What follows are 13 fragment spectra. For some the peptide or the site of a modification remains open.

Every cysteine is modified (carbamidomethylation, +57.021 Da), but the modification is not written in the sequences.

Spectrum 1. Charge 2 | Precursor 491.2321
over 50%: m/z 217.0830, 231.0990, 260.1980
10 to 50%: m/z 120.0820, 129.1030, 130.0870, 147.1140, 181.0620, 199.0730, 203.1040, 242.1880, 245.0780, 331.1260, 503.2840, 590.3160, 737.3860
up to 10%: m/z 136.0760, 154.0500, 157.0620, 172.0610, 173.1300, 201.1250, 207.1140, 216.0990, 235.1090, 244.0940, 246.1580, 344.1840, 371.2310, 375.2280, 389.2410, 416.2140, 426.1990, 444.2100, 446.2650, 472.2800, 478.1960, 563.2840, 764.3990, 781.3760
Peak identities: 147.1140 -> y1 +K | 260.1980 -> y2 +I | 375.2280 -> y3 +D | 446.2650 -> y4 +A | 503.2840 -> y5 +G | 590.3160 -> y6 +S | 737.3860 -> y7 +F | 245.0780 -> b2 +DE | 129.1030 -> y1-H2O | 130.0870 -> y1-NH3 | 242.1880 -> y2-H2O | 217.0830 -> a2 | 207.1140 -> FS-CO internal | 216.0990 -> SGA internal | 235.1090 -> FS internal | 244.0940 -> GAD internal | 331.1260 -> SGAD internal | 120.0820 -> F immonium
Proposed peptide: DEFSGADIK
Reliability: almost certain, 99%
Other candidates: nothing close

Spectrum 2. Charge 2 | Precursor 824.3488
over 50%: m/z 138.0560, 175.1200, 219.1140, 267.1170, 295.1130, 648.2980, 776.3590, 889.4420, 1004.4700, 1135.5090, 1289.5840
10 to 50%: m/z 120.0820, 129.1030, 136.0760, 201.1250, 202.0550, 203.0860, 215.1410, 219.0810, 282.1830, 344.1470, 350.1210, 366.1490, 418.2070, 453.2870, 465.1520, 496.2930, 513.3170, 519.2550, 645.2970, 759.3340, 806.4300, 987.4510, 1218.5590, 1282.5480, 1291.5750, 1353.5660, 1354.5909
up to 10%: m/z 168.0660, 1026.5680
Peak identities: 175.1200 -> y1 +R | 418.2070 -> y3 +NE | 519.2550 -> y4 +T | 648.2980 -> y5 +E | 776.3590 -> y6 +Q | 889.4420 -> y7 +L | 1004.4700 -> y8 +D | 1135.5090 -> y9 +M | 1282.5480 -> y10 +M[Oxidation] | 295.1130 -> b2 +YM | 366.1490 -> b3 +A | 759.3340 -> y6-NH3 | 987.4510 -> y8-NH3 | 1289.5840 -> y11-CH4SO | 267.1170 -> a2 | 203.0860 -> MA internal | 219.0810 -> AM[Oxidation] internal | 350.1210 -> MAM[Oxidation] internal | 465.1520 -> AM[Oxidation]MD internal | 136.0760 -> Y immonium
Proposed peptide: YMAM[Oxidation]MDLQETNER
Reliability: highly likely, 95%
Other candidates: nothing close

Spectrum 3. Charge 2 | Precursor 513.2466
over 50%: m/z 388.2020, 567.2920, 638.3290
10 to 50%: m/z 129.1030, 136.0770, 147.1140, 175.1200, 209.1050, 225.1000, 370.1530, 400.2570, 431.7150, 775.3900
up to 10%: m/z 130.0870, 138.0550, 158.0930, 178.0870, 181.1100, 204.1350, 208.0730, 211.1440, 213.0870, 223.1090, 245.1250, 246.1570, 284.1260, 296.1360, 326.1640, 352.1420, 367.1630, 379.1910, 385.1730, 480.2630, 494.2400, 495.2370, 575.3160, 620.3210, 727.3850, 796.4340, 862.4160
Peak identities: 175.1200 -> y1 +R | 246.1570 -> y2 +A | 480.2630 -> y4 +SF | 567.2920 -> y5 +S | 638.3290 -> y6 +A | 775.3900 -> y7 +H | 388.2020 -> y7^2 | 862.4160 -> y8 +S | 431.7150 -> y8^2 | 158.0930 -> y1-NH3 | 620.3210 -> y6-H2O | 379.1910 -> y7-H2O^2 | 370.1530 -> b3-H2O | 223.1090 -> a2 | 181.1100 -> HA-CO internal | 209.1050 -> HA internal | 225.1000 -> SH internal | 296.1360 -> SHA internal | 136.0770 -> Y immonium
Proposed peptide: YSHASSFAR
Reliability: almost certain, 99%
Other candidates: nothing close

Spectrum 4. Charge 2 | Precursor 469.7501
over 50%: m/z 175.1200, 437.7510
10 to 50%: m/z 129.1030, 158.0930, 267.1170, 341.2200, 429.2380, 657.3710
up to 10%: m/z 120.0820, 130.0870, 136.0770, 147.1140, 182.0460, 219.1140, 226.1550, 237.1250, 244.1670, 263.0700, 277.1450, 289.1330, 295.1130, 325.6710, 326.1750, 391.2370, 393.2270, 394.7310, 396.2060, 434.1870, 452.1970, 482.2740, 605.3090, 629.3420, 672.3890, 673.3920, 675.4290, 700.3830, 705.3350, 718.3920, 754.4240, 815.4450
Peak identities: 175.1200 -> y1 +R | 393.2270 -> y3 +FA | 158.0930 -> y1-NH3 | 718.3920 -> y6-CH4SO | 482.2740 -> b4-CH4SO | 629.3420 -> b5-CH4SO | 437.7510 -> prec-CH4SO^2 | 120.0820 -> F immonium
Proposed peptide: RLM[Oxidation]EFAR
Reliability: highly likely, 90%
Other candidates: nothing close

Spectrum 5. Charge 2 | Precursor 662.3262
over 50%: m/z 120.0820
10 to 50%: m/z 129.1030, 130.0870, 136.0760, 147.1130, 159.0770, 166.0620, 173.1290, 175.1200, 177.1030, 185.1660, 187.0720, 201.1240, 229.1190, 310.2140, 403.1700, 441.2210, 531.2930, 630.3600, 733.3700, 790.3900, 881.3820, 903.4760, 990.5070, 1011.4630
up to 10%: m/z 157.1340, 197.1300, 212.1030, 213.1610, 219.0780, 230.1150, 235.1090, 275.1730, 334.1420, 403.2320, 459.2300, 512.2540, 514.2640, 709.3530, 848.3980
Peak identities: 147.1130 -> y1 +K | 275.1730 -> y3 +GA | 403.2320 -> y4 +Q | 531.2930 -> y5 +Q | 630.3600 -> y6 +V | 790.3900 -> y7 +C | 903.4760 -> y8 +L | 990.5070 -> y9 +S | 187.0720 -> b2 +DA | 334.1420 -> b3 +F | 129.1030 -> y1-H2O | 130.0870 -> y1-NH3 | 201.1240 -> y2-NH3 | 514.2640 -> y5-NH3 | 159.0770 -> a2 | 235.1090 -> FS internal | 120.0820 -> F immonium
Proposed peptide: DAFSLCVQQGAK
Reliability: almost certain, 99%
Other candidates: nothing close

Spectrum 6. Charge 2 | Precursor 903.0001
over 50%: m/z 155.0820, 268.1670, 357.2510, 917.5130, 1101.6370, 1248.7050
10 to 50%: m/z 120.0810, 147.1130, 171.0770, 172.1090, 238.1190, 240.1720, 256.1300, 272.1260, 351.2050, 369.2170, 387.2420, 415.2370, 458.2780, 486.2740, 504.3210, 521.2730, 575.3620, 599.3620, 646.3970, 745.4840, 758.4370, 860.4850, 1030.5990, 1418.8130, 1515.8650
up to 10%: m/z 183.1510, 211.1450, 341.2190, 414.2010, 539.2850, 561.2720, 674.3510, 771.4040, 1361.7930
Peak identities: 147.1130 -> y1 +K | 357.2510 -> y3 +PL | 504.3210 -> y4 +F | 575.3620 -> y5 +A | 646.3970 -> y6 +A | 860.4850 -> y8 +DV | 917.5130 -> y9 +G | 1030.5990 -> y10 +I | 1101.6370 -> y11 +A | 1248.7050 -> y12 +F | 1361.7930 -> y13 +I | 1418.8130 -> y14 +G | 1515.8650 -> y15 +P | 758.4370 -> y15^2 | 171.0770 -> b2-H2O | 272.1260 -> b3-H2O | 539.2850 -> b6-H2O | 155.0820 -> PG internal | 183.1510 -> PL-CO internal | 211.1450 -> PL internal | 238.1190 -> TPG-H2O internal | 256.1300 -> TPG internal | 268.1670 -> PGI internal | 369.2170 -> TPGI internal | 415.2370 -> PGIF internal | 486.2740 -> PGIFA internal | 599.3620 -> PGIFAI internal | 120.0810 -> F immonium
Proposed peptide: TSTPGIFAIGDVAAFPLK
Reliability: almost certain, 99%
Other candidates: nothing close

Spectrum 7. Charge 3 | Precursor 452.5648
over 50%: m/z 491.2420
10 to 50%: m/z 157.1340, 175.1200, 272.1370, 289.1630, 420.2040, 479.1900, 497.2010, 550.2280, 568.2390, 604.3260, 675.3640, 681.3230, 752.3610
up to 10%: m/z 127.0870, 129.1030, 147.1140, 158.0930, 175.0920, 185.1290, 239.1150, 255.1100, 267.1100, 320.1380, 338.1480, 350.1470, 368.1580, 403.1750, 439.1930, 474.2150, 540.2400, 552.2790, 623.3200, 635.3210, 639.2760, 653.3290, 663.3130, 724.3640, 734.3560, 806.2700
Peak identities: 175.1200 -> y1 +R | 289.1630 -> y2 +N | 420.2040 -> y3 +M | 491.2420 -> y4 +A | 604.3260 -> y5 +I | 675.3640 -> y6 +A | 368.1580 -> b3 +ETH | 497.2010 -> b4 +E | 568.2390 -> b5 +A | 681.3230 -> b6 +I | 752.3610 -> b7 +A | 158.0930 -> y1-NH3 | 272.1370 -> y2-NH3 | 403.1750 -> y3-NH3 | 474.2150 -> y4-NH3 | 350.1470 -> b3-H2O | 479.1900 -> b4-H2O | 550.2280 -> b5-H2O | 663.3130 -> b6-H2O | 734.3560 -> b7-H2O | 540.2400 -> a5 | 653.3290 -> a6 | 724.3640 -> a7 | 157.1340 -> AI-CO internal | 185.1290 -> AI internal | 239.1150 -> TH internal | 267.1100 -> HE internal | 320.1380 -> HEA-H2O internal | 338.1480 -> HEA internal | 439.1930 -> THEA internal
Proposed peptide: ETHEAIAIAMNR
Reliability: almost certain, 99%
Other candidates: nothing close

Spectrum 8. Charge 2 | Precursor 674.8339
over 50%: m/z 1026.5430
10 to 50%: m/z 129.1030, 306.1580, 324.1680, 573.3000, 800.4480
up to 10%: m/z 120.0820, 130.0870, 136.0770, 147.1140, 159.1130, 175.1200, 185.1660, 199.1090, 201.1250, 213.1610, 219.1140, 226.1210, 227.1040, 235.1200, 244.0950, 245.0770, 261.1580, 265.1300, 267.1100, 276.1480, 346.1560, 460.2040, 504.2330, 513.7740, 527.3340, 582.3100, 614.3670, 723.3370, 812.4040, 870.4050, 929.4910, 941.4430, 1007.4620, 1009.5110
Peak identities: 147.1140 -> y1 +K | 261.1580 -> y2 +N | 723.3370 -> y6 | 870.4050 -> y7 +F | 1007.4620 -> y8 +H | 504.2330 -> y8^2 | 213.1610 -> b2 +LV | 812.4040 -> b7 | 941.4430 -> b8 +E | 129.1030 -> y1-H2O | 130.0870 -> y1-NH3 | 185.1660 -> a2 | 120.0820 -> F immonium
Proposed peptide: LVEHFADEFNK
Reliability: highly likely, 90%
Other candidates: nothing close

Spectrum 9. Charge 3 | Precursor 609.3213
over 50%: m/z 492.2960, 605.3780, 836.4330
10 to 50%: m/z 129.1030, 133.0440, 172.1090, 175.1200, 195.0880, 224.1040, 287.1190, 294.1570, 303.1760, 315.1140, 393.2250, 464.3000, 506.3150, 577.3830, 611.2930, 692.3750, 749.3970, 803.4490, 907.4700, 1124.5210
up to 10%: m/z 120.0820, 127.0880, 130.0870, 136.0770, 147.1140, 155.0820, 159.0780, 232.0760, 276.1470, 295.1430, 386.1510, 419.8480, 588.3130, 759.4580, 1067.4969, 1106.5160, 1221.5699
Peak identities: 175.1200 -> y1 +R | 303.1760 -> y5^2 | 692.3750 -> y6 +S | 749.3970 -> y7 +G | 836.4330 -> y8 +S | 907.4700 -> y9 +A | 1067.4969 -> y10 +C | 1124.5210 -> y11 +G | 1221.5699 -> y12 +P | 611.2930 -> y12^2 | 195.0880 -> b2 +HG | 294.1570 -> b3 +V | 393.2250 -> b4 +V | 492.2960 -> b5 +V | 605.3780 -> b6 +I | 759.4580 -> b8 +PG | 588.3130 -> y5-NH3 | 1106.5160 -> y11-H2O | 276.1470 -> b3-H2O | 464.3000 -> a5 | 577.3830 -> a6 | 127.0880 -> PG-CO internal | 155.0820 -> PG internal | 159.0780 -> AS internal | 232.0760 -> CA internal | 315.1140 -> PGC internal | 386.1510 -> PGCA internal | 133.0440 -> C(cam) immonium | 136.0770 -> Y immonium
Proposed peptide: HGVVVIPGCASGSPGYLR
Reliability: almost certain, 99%
Other candidates: nothing close

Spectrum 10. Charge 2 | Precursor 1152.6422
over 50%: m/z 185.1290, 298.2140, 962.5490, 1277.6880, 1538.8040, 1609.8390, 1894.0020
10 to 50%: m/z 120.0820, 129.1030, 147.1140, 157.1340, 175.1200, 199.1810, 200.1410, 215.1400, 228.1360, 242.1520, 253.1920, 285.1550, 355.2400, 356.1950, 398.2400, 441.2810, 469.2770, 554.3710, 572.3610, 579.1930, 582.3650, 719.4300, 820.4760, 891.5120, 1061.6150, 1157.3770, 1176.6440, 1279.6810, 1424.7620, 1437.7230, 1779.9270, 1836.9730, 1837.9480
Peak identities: 175.1200 -> y1 +R | 572.3610 -> y5 | 719.4300 -> y6 +F | 820.4760 -> y7 +T | 891.5120 -> y8 +A | 962.5490 -> y9 +A | 1061.6150 -> y10 +V | 1176.6440 -> y11 +D | 1277.6880 -> y12 +T | 1424.7620 -> y13 +F | 1538.8040 -> y14 +N | 1609.8390 -> y15 +A | 1836.9730 -> y18 +GGI | 1894.0020 -> y19 +G | 185.1290 -> b2 +AL | 298.2140 -> b3 +L | 582.3650 -> b7 | 441.2810 -> y4-NH3 | 157.1340 -> a2 | 554.3710 -> a7 | 228.1360 -> IGG internal | 242.1520 -> GIA internal | 285.1550 -> NGI internal | 356.1950 -> GIAN internal | 398.2400 -> NGII internal | 120.0820 -> F immonium
Proposed peptide: ALLIGGGIANFTDVAATFNGIIR
Reliability: almost certain, 99%
Other candidates: nothing close

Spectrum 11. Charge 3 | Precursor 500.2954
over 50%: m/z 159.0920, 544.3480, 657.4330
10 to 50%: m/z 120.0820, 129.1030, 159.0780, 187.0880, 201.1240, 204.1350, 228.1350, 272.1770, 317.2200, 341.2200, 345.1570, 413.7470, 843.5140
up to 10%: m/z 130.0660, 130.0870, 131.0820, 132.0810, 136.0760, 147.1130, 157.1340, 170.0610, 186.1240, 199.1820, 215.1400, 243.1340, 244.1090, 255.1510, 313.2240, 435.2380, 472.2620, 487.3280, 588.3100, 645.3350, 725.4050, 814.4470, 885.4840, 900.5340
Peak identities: nothing assigned
Proposed peptide: unassigned

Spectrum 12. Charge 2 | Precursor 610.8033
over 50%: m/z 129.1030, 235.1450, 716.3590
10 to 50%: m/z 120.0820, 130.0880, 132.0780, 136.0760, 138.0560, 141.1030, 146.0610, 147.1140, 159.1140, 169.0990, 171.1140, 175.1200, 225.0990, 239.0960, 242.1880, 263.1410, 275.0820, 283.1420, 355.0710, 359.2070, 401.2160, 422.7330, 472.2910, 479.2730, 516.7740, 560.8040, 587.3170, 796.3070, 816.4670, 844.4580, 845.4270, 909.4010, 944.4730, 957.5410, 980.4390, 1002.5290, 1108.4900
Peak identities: 175.1200 -> y1 +R | 816.4670 -> y7 | 1002.5290 -> y9 +GE
Proposed peptide: AM[Oxidation]GETNALLER
Reliability: highly likely, 90%
Other candidates: nothing close

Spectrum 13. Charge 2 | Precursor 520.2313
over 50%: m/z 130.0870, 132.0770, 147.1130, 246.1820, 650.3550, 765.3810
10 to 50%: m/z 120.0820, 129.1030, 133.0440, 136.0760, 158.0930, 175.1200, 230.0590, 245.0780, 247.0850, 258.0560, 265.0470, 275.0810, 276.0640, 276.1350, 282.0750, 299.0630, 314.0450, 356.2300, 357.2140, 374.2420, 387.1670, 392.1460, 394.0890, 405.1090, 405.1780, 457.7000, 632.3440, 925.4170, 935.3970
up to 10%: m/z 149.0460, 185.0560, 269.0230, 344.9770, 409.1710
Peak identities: 147.1130 -> y1 +K | 246.1820 -> y2 +V | 374.2420 -> y3 +Q | 650.3550 -> y5 +EF | 765.3810 -> y6 +D | 925.4170 -> y7 +C | 275.0810 -> b2 +NC | 129.1030 -> y1-H2O | 130.0870 -> y1-NH3 | 356.2300 -> y3-H2O | 357.2140 -> y3-NH3 | 632.3440 -> y5-H2O | 258.0560 -> b2-NH3 | 247.0850 -> a2 | 245.0780 -> DE internal | 276.0640 -> CD internal | 276.1350 -> FQ internal | 387.1670 -> EFQ-H2O internal | 392.1460 -> DEF internal | 405.1090 -> CDE internal | 405.1780 -> EFQ internal | 120.0820 -> F immonium | 133.0440 -> C(cam) immonium
Proposed peptide: NCDEFQVK
Reliability: almost certain, 99%
Other candidates: nothing close

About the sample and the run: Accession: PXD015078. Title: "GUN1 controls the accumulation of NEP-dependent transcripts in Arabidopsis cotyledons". Organism(s): Arabidopsis thaliana. Soluble protein extracts from 6-day-old seedlings grown on plates with or without the plastid translation inhibitor lincomycin were analysed by DDA proteomics to find chloroplast transit peptide fragments. Wild type and gun1 mutants were compared; the runs here are wild type (Col-0) only. The digesting enzyme was trypsin. Data acquired on Q Exactive.